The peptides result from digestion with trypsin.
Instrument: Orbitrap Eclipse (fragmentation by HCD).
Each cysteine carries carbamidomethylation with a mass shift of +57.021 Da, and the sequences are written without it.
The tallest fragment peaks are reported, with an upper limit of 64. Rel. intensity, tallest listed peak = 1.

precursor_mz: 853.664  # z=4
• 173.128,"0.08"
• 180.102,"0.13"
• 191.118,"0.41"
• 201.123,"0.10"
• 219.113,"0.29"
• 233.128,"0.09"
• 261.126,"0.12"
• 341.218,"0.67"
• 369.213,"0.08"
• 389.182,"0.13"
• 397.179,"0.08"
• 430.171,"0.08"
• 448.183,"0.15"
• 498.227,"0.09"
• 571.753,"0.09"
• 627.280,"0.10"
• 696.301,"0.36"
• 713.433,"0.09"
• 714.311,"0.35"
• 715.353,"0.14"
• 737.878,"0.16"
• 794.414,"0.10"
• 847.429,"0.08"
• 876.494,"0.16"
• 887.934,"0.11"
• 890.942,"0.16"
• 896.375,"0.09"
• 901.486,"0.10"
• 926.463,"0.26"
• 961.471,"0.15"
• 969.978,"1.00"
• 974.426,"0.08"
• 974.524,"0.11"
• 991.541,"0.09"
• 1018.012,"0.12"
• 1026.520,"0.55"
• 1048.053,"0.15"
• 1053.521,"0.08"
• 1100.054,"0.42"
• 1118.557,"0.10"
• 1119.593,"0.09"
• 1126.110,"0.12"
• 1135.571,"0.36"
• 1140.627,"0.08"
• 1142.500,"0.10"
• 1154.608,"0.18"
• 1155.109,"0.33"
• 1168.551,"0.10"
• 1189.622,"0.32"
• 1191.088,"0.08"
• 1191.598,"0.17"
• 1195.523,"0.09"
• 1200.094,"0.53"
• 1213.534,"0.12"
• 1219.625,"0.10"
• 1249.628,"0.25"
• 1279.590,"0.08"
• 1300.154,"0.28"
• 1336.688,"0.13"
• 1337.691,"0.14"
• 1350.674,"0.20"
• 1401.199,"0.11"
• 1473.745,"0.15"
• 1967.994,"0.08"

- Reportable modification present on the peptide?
  The answer is no.

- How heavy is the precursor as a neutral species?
  Evaluating 4 × (m/z − 1.00728) gives 3410.627 Da.

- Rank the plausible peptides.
  FAGGDYTTTVEAFISASGRAIQGATSHHLGQNF [99%]

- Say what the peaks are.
  - 173.128: int(TV-CO)
- 191.118: a2
- 201.123: int(TV)
- 219.113: b2
- 430.171: b5-H2O
- 448.183: b5
- 715.353: y6
- 847.429: y16(2+)
- 890.942: y17(2+)
- 896.375: b9-H2O
- 926.463: y18(2+)
- 961.471: y19-NH3(2+)
- 969.978: y19(2+)
- 1018.012: y20-NH3(2+)
- 1026.520: y20(2+)
- 1100.054: y21(2+)
- 1135.571: y22(2+)
- 1142.500: b11
- 1168.551: y11
- 1191.088: y23-H2O(2+)
- 1191.598: y23-H2O(2+)+i
- 1195.523: b12-H2O
- 1200.094: y23(2+)
- 1213.534: b12
- 1249.628: y24(2+)
- 1279.590: y12-NH3
- 1300.154: y25(2+)
- 1350.674: y26(2+)
- 1401.199: y27(2+)

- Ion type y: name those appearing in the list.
  y6, y11, y16, y17, y18, y19, y20, y21, y22, y23, y24, y25, y26 and y27.

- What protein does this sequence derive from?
  Bifunctional glutamate/proline--tRNA ligase (GluProRS, P28668), residues 1417 to 1449 (other genes whose proteins hold it: 1).

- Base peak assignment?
  The peak at m/z 969.978 belongs to y19(2+), i.e. the last 19 residues (SASGRAIQGATSHHLGQNF), charge 2+.